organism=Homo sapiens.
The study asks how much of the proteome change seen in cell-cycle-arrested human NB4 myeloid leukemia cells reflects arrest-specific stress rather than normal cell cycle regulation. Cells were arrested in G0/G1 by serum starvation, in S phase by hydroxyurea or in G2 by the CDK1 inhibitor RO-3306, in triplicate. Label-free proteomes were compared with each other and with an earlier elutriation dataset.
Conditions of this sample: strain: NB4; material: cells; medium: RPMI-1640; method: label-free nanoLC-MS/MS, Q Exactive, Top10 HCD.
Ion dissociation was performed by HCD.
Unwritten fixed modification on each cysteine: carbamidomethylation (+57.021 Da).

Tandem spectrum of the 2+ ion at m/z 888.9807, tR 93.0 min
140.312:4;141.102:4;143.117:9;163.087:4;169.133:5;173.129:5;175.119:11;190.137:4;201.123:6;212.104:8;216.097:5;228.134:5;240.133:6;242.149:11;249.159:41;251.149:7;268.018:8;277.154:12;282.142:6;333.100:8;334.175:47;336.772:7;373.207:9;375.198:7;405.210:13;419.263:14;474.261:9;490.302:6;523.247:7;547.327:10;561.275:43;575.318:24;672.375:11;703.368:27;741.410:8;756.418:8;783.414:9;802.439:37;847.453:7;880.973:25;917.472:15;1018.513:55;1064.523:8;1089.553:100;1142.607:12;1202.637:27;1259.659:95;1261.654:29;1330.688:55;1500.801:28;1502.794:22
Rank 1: YIGLAGLATDVQTVAQ(+0.98)R, probability 98%
PTMs: deamidation on Q16 | Calculated monoisotopic mass: 1775.9418 Da | Precursor mass error: +2.9 ppm | Bond coverage: 14 of 16 | Observed mass: 1775.947 Da | Residues the ladder does not order: Y1-I2, A15-Q16
Labelled peaks: 1089.553 [y10], 1259.659 [y12], 1330.688 [y13], 1018.513 [y9], 334.175 [b3], 249.159 [a2], 802.439 [y7], 1500.801 [y15], 1202.637 [b12], 703.368 [y6], 575.318 [b6], 917.472 [y8], 277.154 [b2], 175.119 [y1], 242.149 [int(GLA)], 474.261 [y4], 375.198 [y3], 201.123 [int(TV)], 228.134 [int(VQ)], 173.129 [int(TV-CO)]